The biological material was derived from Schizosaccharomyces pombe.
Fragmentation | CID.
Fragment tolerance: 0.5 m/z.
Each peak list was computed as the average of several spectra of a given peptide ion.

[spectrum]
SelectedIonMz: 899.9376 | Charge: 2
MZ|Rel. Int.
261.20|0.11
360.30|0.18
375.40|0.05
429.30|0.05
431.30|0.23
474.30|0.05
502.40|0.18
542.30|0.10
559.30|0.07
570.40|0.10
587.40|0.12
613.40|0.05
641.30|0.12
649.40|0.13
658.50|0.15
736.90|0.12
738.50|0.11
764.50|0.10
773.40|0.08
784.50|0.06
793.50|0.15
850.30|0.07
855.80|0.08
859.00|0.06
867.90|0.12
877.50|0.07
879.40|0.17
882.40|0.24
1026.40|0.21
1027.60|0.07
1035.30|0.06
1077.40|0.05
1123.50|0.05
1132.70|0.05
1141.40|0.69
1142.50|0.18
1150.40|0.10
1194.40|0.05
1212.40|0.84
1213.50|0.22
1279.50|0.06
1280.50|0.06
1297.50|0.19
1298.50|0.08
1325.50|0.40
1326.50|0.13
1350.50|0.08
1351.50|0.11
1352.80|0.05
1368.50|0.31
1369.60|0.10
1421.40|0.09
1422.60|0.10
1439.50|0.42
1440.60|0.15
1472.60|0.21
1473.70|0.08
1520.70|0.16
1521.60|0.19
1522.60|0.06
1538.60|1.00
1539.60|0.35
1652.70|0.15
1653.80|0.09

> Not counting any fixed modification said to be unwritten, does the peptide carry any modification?
Yes. The peptide carries the following: oxidation on M8.

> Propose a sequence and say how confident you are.
VNIFLADM[Oxidation]DDFAAVNK
Conf.: 99%
Not ruled out: none

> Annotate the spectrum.
  1538.60 b14
  1212.40 y11
  1141.40 y10
  1439.50 b13
  1325.50 y12
  1539.60 b14 13C
  1368.50 b12
  431.30 y4
  1213.50 y11 13C
  1026.40 y9
  1472.60 y13
  1521.60 b14-NH3
  1297.50 b11
  1142.50 y10 13C
  360.30 y3
  502.40 y5
  879.40 y8
  1520.70 b14-H2O
  658.50 b6
  793.50 y14^2
  1652.70 b15
  1440.60 b13 13C
  1326.50 y12 13C
  649.40 y6
  736.90 y13^2
  641.30 b6-NH3
  587.40 b5
  261.20 y2
  1351.50 b12-NH3
  570.40 b5-NH3
  1422.60 b13-NH3
  1150.40 b10
  764.50 y7
  1369.60 b12 13C
  1653.80 b15 13C
  1473.70 y13 13C
  1350.50 b12-H2O
  1298.50 b11 13C
  773.40 b7
  1027.60 y9 13C
  850.30 y15^2
  559.30 a5
  1280.50 b11-NH3
  1522.60 b14-NH3 13C
  1035.30 b9
  1279.50 b11-H2O
  784.50 y14-H2O^2
  474.30 b4
  1194.40 y11-H2O
  1123.50 y10-H2O

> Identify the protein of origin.
Protein mmf1, mitochondrial (mmf1, O43003), residues 109 to 124.

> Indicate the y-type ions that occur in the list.
y2, y3, y4, y5, y6, y7, y8, y9, y10, y11, y12, y13, y14 and y15.

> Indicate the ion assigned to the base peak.
Ion b14 is the peak at m/z 1538.60: the first 14 residues (VNIFLADMDDFAAV), charge 1+.

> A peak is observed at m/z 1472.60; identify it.
The peak at m/z 1472.60 comes from y13, that is, the last 13 residues (FLADMDDFAAVNK), charge 1+.